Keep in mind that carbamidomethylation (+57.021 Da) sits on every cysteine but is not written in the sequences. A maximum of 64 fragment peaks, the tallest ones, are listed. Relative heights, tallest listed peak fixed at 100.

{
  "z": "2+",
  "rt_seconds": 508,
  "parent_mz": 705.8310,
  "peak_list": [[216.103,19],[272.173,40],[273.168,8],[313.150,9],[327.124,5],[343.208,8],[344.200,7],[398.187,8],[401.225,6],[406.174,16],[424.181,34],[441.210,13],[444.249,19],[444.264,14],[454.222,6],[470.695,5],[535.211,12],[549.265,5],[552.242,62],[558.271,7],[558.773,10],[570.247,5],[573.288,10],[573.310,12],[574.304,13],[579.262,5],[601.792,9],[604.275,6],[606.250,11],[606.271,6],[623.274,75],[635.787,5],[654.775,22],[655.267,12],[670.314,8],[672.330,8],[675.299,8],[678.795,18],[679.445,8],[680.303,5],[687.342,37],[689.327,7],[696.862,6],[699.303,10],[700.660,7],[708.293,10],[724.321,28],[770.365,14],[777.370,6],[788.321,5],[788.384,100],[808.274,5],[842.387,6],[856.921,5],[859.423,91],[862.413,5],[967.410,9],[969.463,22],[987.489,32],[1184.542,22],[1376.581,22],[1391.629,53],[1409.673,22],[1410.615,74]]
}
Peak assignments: y2 at 272.17 | internal PSQ at 313.15 | y3 at 343.21 | b4-18 at 406.17 | b4 at 424.18 | internal PSQQ at 441.21 | y4 at 444.26 | b5-17 at 535.21 | y10-18(2+) at 549.27 | b5 at 552.24 | y10(2+) at 558.27 | y5 at 573.31 | y11(2+) at 601.79 | b6-17 at 606.25 | b6 at 623.27 | y6-17 at 670.31 | y6 at 687.34 | b7 at 724.32 | y7-18 at 770.37 | y7 at 788.38 | y8-17 at 842.39 | y8 at 859.42 | b9 at 967.41 | y9-18 at 969.46 | y9 at 987.49 | y11-18 at 1184.54
Proposed peptide: (-17.03)-QPSQQATNETAPR
Match probability: 0.99
Molecular formula: C57H91N19O23 | Calculated mass: 1409.6535 Da | Intensity explained: 60% | From protein: DNA ligase (ligA, B2UL69) | Protein's organism: Akkermansia muciniphila | Residues whose order the peaks leave open: Q1-P2, P12-R13

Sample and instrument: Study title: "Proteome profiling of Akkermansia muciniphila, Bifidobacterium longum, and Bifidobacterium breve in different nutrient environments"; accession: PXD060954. Species of origin: Akkermansia muciniphila ATCC BAA-835. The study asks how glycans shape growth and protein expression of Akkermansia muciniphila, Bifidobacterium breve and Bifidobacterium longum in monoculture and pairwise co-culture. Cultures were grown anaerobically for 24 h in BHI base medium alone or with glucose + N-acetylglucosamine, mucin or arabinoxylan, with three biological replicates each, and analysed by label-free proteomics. Enzyme used for proteolysis: trypsin. Instrument: timsTOF Pro.